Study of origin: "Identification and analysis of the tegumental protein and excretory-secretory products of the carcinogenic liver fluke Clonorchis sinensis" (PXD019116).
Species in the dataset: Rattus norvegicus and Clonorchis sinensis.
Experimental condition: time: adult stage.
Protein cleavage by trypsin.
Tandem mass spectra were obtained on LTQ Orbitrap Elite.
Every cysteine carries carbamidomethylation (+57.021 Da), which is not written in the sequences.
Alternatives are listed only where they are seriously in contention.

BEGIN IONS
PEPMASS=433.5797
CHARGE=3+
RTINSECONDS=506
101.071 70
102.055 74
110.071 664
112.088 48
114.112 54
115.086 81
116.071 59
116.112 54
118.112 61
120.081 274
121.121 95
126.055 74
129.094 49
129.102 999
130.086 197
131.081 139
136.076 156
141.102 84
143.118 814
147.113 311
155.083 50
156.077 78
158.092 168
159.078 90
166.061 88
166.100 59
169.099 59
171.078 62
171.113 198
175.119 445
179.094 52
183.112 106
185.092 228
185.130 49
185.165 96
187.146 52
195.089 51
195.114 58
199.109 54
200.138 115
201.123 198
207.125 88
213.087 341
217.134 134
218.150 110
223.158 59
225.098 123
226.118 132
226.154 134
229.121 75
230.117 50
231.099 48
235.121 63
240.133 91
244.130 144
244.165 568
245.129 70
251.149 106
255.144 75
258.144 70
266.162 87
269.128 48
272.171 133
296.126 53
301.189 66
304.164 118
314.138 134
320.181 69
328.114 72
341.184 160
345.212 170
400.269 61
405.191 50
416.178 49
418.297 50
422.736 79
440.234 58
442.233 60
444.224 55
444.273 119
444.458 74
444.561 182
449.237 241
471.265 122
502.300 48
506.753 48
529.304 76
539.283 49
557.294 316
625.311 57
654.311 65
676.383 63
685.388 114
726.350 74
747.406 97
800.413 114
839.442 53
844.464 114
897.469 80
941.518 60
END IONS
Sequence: SAAKPPAFEKPR
Chance of being right: 99%
Bonds covered: 10 of 11 | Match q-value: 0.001 | Order not fixed by the main ion series: S1-A2
Ion assignments: 102.055 = imm E, 112.088 = imm R-NH3, 120.081 = imm F, 131.081 = a2, 158.092 = y1-NH3, 159.078 = b2, 175.119 = y1, 230.117 = b3, 255.144 = y2-NH3, 272.171 = y2, 341.184 = b4-NH3, 400.269 = y3, 422.736 = y7^2, 471.265 = y8^2, 529.304 = y4, 676.383 = y5, 747.406 = y6, 844.464 = y7, 941.518 = y8